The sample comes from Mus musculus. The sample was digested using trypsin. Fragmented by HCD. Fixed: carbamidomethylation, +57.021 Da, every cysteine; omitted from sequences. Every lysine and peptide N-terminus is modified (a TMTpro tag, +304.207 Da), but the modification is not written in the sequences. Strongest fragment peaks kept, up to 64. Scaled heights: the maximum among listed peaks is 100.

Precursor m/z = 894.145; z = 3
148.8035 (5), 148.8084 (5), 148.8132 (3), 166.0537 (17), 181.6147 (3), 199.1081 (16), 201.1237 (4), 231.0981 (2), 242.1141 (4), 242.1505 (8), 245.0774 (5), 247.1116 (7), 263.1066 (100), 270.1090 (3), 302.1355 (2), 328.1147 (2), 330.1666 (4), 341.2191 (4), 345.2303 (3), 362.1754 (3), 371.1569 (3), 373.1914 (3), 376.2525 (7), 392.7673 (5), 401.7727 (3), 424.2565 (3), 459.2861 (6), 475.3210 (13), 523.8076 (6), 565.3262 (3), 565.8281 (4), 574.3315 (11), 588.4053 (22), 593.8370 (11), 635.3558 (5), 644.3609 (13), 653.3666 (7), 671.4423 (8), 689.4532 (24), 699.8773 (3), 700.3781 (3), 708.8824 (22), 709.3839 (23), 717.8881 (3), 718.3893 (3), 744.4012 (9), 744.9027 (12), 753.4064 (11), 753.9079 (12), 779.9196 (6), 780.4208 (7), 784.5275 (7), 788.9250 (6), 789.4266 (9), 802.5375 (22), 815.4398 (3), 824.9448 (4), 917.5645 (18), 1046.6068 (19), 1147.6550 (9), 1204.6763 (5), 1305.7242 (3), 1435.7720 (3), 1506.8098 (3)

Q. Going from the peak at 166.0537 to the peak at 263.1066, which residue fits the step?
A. The gap comes to 97.0529. The residue that fits is proline (P), residue mass 97.0528.

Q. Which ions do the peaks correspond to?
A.
y1: 166.0537
y2-CH4SO: 199.1081
internal-VT: 201.1237
internal-ET: 231.0981
internal-LQ: 242.1505
internal-DE: 245.0774
y2: 263.1066
internal-TEA: 302.1355
internal-TID: 330.1666
internal-VLQ: 341.2191
y3: 362.1754
internal-LQM: 373.1914
b1: 376.2525
b2: 475.3210
b3: 588.4053
b4-H2O: 671.4423
b4: 689.4532
b5-H2O: 784.5275
b5: 802.5375
b6: 917.5645
b7: 1046.6068
b8: 1147.6550
b9: 1204.6763
b10: 1305.7242

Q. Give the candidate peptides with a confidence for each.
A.
  AVLTIDETGTEAAAVTVLQMVPM(+15.99) (near certain)

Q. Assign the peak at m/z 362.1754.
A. For m/z 362.1754, the assignment is y3: the last 3 residues (VPM), charge 1+.

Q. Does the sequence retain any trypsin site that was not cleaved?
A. Count: 0.